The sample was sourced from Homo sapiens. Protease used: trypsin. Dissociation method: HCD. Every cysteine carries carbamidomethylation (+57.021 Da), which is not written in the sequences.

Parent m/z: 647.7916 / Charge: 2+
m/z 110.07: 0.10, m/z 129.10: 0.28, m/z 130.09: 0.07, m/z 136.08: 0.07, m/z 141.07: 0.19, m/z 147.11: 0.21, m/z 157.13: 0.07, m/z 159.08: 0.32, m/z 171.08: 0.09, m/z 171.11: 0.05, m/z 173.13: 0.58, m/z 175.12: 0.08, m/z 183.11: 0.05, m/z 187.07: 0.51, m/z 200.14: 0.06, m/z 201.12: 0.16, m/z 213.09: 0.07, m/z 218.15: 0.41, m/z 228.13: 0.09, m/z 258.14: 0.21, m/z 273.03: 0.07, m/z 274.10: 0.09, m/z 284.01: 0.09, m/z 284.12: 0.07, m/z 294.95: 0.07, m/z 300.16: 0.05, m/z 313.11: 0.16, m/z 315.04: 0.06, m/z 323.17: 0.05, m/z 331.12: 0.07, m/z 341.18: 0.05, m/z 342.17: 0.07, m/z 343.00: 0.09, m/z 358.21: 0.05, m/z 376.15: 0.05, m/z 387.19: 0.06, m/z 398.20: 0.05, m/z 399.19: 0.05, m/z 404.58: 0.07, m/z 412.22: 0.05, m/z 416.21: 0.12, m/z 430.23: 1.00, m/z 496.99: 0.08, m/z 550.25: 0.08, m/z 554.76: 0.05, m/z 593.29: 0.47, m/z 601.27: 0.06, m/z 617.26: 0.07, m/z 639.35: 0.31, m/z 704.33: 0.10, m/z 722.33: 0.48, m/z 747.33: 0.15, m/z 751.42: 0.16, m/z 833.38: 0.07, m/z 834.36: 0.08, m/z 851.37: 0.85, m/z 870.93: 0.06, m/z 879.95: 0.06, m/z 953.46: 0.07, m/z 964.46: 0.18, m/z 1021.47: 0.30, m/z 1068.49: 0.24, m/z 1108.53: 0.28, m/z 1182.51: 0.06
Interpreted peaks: 147.11: y1 +K, 218.15: y2 +A, 430.23: y4 +PD, 593.29: y5 +Y, 722.33: y6 +E, 851.37: y7 +E, 964.46: y8 +L, 1021.47: y9 +G, 554.76: y10^2 +S, 187.07: b2 +GE, 274.10: b3 +S, 331.12: b4 +G, 129.10: y1-18, 130.09: y1-17, 200.14: y2-18, 201.12: y2-17, 412.22: y4-18, 704.33: y6-18, 834.36: y7-17, 313.11: b4-18, 159.08: a2, 171.11: internal GL, 213.09: internal PD, 258.14: internal SGL, 284.12: internal PDA, 300.16: internal GLE, 387.19: internal ESGL, 136.08: imm(Y)
Interpretation: GESGLEEYPDAK, 99%
Modified residues: none
Theoretical neutral mass: 1293.5725 Da
Mass error: -3.0 ppm
Protein match: Uncharacterized protein KIAA0232 (KIAA0232, Q92628)
Residues: 1311-1322
Protein's organism: Homo sapiens
Order not fixed by the main ion series: G1-E2, P9-D10